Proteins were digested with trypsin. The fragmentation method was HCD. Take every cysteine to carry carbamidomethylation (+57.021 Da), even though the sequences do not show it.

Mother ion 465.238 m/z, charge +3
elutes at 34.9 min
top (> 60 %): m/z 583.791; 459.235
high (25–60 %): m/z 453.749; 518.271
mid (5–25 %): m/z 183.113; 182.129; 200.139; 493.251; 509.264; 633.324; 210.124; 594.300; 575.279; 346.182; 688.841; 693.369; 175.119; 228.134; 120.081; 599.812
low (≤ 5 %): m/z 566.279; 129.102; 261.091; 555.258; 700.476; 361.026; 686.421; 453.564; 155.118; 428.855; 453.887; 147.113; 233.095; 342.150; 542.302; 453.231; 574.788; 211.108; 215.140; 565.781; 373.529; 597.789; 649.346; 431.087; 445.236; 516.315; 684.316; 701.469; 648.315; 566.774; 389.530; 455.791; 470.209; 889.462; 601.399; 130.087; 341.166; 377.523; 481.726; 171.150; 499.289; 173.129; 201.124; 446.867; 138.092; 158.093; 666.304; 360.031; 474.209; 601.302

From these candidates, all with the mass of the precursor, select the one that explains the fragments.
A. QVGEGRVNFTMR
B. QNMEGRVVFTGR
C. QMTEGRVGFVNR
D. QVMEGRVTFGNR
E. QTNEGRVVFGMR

Answer D: QVMEGRVTFGNR.

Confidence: near certain
What each peak is: Imm-F = 120.081; y1-NH3 = 158.093; internal VT-CO = 173.129; y1 = 175.119; internal VT-H2O = 183.113; a2 = 200.139; internal VT = 201.124; b2-H2O = 210.124; b2-NH3 = 211.108; b2 = 228.134; internal ME-CO = 233.095; internal ME = 261.091; b3-H2O = 341.166; b3-NH3 = 342.150; y3 = 346.182; y10³⁺ = 389.530; y8-NH3²⁺ = 445.236; y8²⁺ = 453.749; precursor-H2O³⁺ = 459.235; b4-H2O = 470.209; y4 = 493.251; y9-H2O²⁺ = 509.264; y9²⁺ = 518.271; y10-H2O²⁺ = 574.788; y10-NH3²⁺ = 575.279; y10²⁺ = 583.791; y5 = 594.300; y11²⁺ = 633.324; b6-NH3 = 684.316; y6 = 693.369; y8-NH3 = 889.462